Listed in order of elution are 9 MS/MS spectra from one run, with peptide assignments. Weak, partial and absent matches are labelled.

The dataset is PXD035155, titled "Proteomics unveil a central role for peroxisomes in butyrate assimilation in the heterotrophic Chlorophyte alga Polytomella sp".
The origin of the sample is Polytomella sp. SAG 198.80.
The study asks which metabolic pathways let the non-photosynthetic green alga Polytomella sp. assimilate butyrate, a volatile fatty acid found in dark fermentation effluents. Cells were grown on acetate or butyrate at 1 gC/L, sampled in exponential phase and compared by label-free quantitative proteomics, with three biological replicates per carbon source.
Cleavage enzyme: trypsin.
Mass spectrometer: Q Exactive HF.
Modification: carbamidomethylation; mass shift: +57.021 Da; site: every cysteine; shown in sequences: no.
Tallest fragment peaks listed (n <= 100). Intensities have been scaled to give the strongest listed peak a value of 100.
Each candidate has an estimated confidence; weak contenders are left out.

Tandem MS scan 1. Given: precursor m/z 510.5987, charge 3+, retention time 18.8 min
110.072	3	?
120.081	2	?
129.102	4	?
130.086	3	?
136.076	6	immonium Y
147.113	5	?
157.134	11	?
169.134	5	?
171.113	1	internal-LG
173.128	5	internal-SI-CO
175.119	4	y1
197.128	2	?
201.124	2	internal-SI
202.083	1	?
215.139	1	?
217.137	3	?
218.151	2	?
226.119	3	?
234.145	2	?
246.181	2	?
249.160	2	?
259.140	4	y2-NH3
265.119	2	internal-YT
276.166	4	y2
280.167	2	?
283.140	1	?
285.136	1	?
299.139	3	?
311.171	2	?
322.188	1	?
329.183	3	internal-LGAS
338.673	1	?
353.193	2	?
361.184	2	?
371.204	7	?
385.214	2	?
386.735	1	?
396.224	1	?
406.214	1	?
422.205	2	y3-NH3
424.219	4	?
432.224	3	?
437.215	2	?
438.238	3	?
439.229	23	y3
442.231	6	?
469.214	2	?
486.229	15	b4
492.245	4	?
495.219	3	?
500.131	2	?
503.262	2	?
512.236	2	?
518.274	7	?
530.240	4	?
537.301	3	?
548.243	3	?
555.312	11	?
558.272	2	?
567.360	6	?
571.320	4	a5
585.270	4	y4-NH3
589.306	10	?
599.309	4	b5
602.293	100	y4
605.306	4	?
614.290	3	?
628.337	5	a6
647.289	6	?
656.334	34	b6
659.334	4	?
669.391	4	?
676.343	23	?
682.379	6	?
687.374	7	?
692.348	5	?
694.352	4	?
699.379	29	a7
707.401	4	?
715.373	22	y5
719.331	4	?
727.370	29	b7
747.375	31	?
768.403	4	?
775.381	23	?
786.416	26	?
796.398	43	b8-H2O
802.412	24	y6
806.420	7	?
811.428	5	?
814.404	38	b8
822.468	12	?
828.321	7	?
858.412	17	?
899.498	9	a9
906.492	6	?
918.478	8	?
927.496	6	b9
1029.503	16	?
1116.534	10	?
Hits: {"ERAELGASIYYTR via the M+1 peak": "high"}
Molecular formula: C67H105N19O22 | From protein: Cytochrome b-c1 complex subunit 7 (PPAR00522_LOCUS2184, A0A6U0U149) | Measured neutral mass: 1528.774 Da (M+1 peak)

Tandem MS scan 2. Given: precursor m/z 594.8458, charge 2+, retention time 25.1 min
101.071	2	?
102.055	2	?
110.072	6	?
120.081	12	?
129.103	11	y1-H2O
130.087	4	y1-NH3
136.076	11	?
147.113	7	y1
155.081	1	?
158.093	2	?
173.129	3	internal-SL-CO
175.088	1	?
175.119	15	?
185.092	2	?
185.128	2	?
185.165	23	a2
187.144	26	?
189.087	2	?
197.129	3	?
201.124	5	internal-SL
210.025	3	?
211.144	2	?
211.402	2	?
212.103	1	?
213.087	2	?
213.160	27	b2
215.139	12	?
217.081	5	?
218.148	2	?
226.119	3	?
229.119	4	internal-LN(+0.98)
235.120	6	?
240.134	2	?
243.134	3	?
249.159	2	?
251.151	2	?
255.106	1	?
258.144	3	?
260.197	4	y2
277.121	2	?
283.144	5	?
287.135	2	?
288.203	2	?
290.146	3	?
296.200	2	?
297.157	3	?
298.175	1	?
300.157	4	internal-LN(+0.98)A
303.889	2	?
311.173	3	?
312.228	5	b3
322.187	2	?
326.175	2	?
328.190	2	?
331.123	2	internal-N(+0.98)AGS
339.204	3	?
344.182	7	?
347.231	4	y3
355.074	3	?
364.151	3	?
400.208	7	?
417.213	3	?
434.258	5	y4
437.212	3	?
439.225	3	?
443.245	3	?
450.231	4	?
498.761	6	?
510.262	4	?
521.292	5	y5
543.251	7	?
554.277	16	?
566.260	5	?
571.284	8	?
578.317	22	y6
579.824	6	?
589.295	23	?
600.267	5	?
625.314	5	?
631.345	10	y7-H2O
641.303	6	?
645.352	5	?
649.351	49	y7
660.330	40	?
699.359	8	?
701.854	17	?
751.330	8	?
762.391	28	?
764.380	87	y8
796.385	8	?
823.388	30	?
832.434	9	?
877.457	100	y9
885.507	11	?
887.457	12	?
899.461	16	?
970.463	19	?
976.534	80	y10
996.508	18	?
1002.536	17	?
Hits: {"VLVLN(+0.98)AGSSSLK": "high"}
Molecular formula: C52H93N13O18 | From protein: Probable acetate kinase (PPAR00522_LOCUS19293, A0A7S0VF08) | Measured neutral mass: 1187.677 Da

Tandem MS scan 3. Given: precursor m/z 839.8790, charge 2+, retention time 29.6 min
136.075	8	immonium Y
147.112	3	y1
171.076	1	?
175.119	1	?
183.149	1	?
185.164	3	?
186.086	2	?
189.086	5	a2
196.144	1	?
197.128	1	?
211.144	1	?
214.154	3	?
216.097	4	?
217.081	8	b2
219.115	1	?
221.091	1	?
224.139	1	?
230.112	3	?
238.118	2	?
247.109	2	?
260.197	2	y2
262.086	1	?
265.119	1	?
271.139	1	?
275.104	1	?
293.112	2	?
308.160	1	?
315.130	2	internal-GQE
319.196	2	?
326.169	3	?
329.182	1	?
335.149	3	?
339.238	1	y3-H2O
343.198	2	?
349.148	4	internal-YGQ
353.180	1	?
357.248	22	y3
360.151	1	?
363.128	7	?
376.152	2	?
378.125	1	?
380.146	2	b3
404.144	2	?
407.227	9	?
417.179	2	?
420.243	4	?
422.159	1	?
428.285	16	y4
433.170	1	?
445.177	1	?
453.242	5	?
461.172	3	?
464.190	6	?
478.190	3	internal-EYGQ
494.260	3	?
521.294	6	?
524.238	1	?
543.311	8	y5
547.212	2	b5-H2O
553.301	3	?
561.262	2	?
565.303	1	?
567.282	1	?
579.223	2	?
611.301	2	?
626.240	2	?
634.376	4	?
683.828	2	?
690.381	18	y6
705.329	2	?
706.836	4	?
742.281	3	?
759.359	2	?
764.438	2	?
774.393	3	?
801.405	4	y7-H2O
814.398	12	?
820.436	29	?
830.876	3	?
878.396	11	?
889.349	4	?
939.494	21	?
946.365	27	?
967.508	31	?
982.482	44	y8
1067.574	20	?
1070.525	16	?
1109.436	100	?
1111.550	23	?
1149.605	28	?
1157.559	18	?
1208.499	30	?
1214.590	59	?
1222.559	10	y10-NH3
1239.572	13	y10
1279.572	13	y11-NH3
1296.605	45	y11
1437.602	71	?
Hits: {"SEYGQEYEFDAPLK via the M+3 peak": "high"}
Molecular formula: C76H106N16O27 | From protein: Protease Do-like PDZ domain-containing protein (PPAR00522_LOCUS5740, A0A7S0YCR3) | Measured neutral mass: 1677.743 Da (M+3 peak)

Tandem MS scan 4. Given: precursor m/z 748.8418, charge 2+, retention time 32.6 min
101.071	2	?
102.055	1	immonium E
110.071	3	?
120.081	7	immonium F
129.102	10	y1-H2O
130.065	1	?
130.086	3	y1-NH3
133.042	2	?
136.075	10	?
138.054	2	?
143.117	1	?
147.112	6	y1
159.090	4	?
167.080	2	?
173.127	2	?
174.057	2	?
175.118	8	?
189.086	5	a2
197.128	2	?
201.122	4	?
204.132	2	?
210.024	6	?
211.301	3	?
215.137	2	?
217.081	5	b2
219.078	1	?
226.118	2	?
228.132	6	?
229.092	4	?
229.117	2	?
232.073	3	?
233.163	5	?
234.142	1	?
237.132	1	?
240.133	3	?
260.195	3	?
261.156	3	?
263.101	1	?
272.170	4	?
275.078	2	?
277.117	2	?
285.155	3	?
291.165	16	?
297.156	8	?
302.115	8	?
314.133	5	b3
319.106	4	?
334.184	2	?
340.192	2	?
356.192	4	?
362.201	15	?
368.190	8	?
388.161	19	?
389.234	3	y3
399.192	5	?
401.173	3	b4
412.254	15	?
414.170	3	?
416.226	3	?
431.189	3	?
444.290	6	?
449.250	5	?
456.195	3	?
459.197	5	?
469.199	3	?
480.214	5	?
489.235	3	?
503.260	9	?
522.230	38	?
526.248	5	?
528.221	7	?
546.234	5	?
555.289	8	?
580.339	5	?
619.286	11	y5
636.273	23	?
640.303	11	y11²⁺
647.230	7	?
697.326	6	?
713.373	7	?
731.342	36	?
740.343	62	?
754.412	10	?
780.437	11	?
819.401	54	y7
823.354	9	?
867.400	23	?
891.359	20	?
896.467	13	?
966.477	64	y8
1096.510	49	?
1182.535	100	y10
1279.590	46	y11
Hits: {"SEPSEFSIDDLEK via the M+1 peak": "high"}
Molecular formula: C64H98N14O27 | From protein: EVE domain-containing protein (PPAR00522_LOCUS19699, A0A7S0VGA9) | Measured neutral mass: 1495.669 Da (M+1 peak)

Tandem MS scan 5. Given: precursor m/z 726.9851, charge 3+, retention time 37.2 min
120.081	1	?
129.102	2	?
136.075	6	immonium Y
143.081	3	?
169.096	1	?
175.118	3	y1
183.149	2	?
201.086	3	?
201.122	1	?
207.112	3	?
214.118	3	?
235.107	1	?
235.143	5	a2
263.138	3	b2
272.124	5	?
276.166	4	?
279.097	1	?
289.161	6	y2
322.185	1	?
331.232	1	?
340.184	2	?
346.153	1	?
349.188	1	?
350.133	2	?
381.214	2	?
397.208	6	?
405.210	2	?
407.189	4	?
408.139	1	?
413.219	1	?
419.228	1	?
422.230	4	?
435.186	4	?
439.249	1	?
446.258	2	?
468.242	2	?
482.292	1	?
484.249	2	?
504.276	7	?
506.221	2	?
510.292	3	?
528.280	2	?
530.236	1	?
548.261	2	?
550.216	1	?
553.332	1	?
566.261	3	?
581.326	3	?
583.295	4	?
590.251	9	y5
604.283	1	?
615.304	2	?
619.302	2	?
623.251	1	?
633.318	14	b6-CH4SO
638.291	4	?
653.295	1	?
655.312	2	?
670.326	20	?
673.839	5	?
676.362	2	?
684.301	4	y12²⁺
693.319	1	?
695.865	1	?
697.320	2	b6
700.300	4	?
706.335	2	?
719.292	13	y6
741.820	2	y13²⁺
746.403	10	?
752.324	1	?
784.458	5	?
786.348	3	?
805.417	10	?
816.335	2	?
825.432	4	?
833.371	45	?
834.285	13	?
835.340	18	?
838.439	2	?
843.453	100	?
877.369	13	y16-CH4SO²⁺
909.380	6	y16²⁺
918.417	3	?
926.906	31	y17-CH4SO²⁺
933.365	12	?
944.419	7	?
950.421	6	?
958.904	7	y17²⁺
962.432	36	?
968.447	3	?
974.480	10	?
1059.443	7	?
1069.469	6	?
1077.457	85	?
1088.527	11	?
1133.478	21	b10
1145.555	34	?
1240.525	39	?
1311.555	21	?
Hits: {"YVVM(+15.99)STDLGELVDEGEDNR and a sodium ion in place of a proton (+21.982 Da), position not fixed by the fragments": "low"}
Measured neutral mass: 2177.933 Da

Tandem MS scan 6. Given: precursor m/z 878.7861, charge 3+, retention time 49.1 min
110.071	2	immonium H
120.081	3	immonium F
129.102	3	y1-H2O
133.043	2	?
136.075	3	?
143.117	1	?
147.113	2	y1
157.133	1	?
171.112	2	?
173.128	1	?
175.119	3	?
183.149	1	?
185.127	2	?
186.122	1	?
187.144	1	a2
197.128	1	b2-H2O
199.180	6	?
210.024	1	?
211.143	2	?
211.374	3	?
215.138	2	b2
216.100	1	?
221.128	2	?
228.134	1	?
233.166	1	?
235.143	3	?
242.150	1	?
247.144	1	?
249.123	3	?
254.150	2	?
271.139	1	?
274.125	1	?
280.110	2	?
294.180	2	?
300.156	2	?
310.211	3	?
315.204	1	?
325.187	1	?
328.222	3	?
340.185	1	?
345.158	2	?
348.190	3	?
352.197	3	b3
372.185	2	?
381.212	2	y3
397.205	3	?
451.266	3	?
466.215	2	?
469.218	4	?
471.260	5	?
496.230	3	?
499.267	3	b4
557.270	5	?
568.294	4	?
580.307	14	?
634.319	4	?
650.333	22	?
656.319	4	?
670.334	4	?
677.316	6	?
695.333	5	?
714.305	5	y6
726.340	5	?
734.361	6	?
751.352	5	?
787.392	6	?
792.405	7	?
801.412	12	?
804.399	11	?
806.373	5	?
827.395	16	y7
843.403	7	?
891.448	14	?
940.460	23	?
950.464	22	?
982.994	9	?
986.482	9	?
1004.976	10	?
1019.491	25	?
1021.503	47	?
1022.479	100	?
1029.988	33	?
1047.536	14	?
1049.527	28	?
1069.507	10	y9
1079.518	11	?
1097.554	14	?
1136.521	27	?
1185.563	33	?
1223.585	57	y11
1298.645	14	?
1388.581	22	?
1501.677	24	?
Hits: {"TLHFKPLAQ(+0.98)SLSSPGEILMSDFSK": "low", "TLHFKPLAQSLSSPGEILMSDFSK via the M+1 peak": "very low"}
Measured neutral mass: 2633.336 Da

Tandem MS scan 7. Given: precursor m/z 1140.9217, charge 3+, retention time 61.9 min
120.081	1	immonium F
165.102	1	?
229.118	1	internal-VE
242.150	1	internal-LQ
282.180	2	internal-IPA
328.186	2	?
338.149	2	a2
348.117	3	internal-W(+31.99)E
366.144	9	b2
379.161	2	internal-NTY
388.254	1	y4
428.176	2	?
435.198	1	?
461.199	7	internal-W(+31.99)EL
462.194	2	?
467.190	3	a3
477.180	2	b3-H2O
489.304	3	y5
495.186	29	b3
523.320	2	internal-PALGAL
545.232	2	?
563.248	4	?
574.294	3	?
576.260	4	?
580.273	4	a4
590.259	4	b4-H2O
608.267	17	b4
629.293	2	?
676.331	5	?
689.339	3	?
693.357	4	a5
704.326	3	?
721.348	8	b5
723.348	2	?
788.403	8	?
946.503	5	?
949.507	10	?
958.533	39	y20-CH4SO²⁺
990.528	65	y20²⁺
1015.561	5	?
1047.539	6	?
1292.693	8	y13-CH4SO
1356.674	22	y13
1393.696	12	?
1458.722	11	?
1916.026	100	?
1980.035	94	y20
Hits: {"FW(+31.99)ELLQTNTYIPALGALTGHQAVEM(+15.99)VTAGLK": "low"}
Measured neutral mass: 3419.743 Da

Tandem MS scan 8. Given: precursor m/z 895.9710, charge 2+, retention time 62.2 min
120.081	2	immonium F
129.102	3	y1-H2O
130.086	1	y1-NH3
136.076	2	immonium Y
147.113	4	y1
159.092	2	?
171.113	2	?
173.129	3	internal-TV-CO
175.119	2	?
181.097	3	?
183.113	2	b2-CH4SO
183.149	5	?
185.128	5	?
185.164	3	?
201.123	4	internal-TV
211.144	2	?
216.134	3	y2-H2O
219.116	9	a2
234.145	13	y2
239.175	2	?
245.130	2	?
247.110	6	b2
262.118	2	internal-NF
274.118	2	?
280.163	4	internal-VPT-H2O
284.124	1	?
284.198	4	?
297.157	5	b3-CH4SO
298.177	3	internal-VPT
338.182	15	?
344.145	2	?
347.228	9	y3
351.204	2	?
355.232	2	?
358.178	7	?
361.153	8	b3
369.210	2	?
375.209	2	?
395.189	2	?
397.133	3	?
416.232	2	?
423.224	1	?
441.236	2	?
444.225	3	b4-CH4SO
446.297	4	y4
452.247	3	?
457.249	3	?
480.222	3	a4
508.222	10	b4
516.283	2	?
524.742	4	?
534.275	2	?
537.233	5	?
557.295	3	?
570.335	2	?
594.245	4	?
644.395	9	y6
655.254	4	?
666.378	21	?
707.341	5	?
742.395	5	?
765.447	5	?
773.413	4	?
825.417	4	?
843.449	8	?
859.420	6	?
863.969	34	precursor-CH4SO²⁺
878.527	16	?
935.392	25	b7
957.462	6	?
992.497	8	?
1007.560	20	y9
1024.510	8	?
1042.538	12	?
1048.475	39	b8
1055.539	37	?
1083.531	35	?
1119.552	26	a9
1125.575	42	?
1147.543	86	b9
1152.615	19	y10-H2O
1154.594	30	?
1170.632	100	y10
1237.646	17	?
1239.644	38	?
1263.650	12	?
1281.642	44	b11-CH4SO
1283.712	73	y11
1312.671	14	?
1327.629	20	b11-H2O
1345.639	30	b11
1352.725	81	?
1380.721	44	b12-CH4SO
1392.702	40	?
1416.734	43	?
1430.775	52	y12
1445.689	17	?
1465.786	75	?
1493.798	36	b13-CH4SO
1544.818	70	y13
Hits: {"M(+15.99)VNFLYEIVPTVLSK, carrying a sodium ion in place of a proton (+21.982 Da) at an undetermined site": "fairly high"}
From protein: Citrate synthase (PPAR00522_LOCUS15355, A0A6U0X887) | Measured neutral mass: 1789.927 Da

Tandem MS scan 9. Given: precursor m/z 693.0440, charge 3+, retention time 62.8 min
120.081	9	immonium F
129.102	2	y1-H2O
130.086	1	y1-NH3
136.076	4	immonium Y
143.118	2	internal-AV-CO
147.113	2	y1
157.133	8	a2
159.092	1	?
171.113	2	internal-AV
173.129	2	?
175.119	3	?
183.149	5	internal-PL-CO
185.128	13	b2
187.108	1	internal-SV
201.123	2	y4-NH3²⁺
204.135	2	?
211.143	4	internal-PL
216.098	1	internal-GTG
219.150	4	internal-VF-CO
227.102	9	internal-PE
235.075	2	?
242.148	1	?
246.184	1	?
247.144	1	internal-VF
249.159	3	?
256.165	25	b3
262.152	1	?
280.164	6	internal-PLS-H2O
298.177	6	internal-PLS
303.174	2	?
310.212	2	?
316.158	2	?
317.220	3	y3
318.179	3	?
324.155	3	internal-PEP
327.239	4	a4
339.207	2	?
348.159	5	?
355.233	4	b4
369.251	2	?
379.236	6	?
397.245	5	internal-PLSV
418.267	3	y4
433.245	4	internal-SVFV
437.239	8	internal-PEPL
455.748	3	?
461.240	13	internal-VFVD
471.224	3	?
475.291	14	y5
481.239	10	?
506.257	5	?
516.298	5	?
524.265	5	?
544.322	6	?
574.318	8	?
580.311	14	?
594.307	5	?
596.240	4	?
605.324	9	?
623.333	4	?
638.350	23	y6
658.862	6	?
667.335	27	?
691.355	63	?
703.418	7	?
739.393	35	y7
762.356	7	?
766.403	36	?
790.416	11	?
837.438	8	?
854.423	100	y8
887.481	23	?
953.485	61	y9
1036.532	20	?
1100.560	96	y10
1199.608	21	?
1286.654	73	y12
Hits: {"AIAVPEPLSVFVDTYGTGIK": "high"}
Molecular formula: C97H153N21O29 | From protein: S-adenosylmethionine synthase (PPAR00522_LOCUS7771, A0A7S0YBR9) | Measured neutral mass: 2076.110 Da